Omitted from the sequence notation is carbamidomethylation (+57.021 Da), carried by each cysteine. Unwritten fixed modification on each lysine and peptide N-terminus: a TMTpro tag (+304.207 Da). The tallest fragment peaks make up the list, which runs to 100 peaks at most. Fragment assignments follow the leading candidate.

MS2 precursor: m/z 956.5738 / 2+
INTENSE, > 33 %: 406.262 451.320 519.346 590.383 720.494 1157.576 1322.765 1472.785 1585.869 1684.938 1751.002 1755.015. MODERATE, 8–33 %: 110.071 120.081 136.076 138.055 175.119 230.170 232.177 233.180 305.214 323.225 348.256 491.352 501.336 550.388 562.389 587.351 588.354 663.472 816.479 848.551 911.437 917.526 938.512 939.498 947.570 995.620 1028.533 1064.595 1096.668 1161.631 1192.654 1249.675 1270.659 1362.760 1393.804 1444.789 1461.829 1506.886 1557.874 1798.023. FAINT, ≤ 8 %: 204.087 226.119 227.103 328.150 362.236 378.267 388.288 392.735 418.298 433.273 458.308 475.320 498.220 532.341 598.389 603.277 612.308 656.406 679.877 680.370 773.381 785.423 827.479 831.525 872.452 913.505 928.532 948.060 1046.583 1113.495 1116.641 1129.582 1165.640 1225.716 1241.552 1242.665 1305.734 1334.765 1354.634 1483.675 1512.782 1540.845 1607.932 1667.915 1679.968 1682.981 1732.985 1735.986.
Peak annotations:
  451.320 y1 +K
  550.388 y2 +V
  663.472 y3 +L
  720.494 y4 +G
  848.551 y5 +Q
  995.620 y6 +F
  1096.668 y7 +T
  1225.716 y8 +E
  1322.765 y9 +P
  1393.804 y10 +A
  1506.886 y11 +L
  406.262 b1 +T
  519.346 b2 +L
  590.383 b3 +A
  816.479 b5 +PE
  917.526 b6 +T
  1064.595 b7 +F
  1192.654 b8 +Q
  1249.675 b9 +G
  1362.760 b10 +L
  1461.829 b11 +V
  831.525 y5-NH3
  1305.734 y9-NH3
  501.336 b2-H2O
  1046.583 b7-H2O
  1444.789 b11-NH3
  378.267 a1
  491.352 a2
  562.389 a3
  1334.765 a10
  947.570 prec-H2O++
  948.060 prec-NH3++
  227.103 internal PE
  328.150 internal PET
  603.277 internal PETFQ
  120.081 Imm-F
  305.214 intact tag
Match: TLAPETFQGLVK
Certainty: high
Modifications: only the fixed ones | Calculated mass: 1911.1326 Da | Bond coverage: 11 of 11 | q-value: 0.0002 | Species: Rattus norvegicus | Order not fixed by the main ion series: none

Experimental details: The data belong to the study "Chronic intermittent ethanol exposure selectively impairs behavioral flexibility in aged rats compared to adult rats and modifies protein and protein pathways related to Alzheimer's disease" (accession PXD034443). Origin (species): Rattus norvegicus. Sample conditions: material: hippocampus; time: aged (70 weeks old at start); tmt mix: ethanol gavage and water gavage rats; fraction: 11. The protease here was trypsin. Instrument: Q Exactive HF.